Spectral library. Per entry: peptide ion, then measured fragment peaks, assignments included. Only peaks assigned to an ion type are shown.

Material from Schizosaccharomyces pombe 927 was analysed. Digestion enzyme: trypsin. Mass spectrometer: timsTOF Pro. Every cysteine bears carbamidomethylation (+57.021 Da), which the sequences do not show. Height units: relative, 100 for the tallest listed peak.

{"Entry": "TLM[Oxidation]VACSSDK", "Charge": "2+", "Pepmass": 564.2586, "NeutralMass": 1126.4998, "mz": [362.176, 436.210, 596.239, 667.271, 692.306, 766.338, 849.376, 913.377], "rel_int": [16, 64, 24, 54, 13, 100, 53, 55], "label": ["b3", "y4", "y5", "y6", "b6", "y7", "y8-CH4SO", "y8"]}
Confidence in the match: almost certain

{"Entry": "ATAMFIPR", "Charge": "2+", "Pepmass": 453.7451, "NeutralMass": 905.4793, "mz": [255.144, 385.255, 532.324, 663.365, 734.402, 835.441], "rel_int": [15, 18, 100, 99, 98, 17], "label": ["y2-NH3", "y3", "y4", "y5", "y6", "y7"]}
Confidence in the match: almost certain

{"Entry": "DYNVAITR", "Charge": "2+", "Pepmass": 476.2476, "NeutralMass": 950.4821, "mz": [251.101, 258.154, 259.143, 372.223, 389.250, 393.138, 460.286, 492.212, 559.358, 655.391, 656.372, 673.399], "rel_int": [28, 5, 7, 5, 30, 21, 75, 5, 35, 4, 26, 100], "label": ["a2", "y2-H2O", "y2-NH3", "y3-NH3", "y3", "b3", "y4", "b4", "y5", "y6-H2O", "y6-NH3", "y6"]}
Confidence in the match: almost certain

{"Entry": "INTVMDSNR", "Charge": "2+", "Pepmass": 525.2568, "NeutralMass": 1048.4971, "mz": [228.133, 272.138, 311.175, 359.165, 376.195, 428.258, 491.221, 605.238, 622.258, 704.311, 721.332, 805.360, 822.377, 919.408, 936.420], "rel_int": [10, 7, 10, 6, 38, 5, 38, 14, 100, 9, 45, 5, 80, 9, 31], "label": ["b2", "y2-NH3", "b3-H2O", "y3-NH3", "y3", "b4", "y4", "y5-NH3", "y5", "y6-NH3", "y6", "y7-NH3", "y7", "y8-NH3", "y8"]}
Confidence in the match: almost certain

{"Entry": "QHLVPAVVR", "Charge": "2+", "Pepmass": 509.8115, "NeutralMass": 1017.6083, "mz": [248.115, 249.097, 266.124, 361.196, 362.181, 367.231, 379.208, 445.779, 460.272, 500.805, 501.305, 524.319, 541.344, 640.415, 727.430, 753.497], "rel_int": [18, 41, 4, 4, 31, 3, 7, 7, 4, 10, 14, 24, 100, 58, 5, 71], "label": ["b2-H2O", "b2-NH3", "b2", "b3-H2O", "b3-NH3", "internal VPAV", "b3", "y8++", "b4-H2O", "precursor-H2O++", "precursor-NH3++", "y5-NH3", "y5", "y6", "b7-H2O", "y7"]}
Confidence in the match: almost certain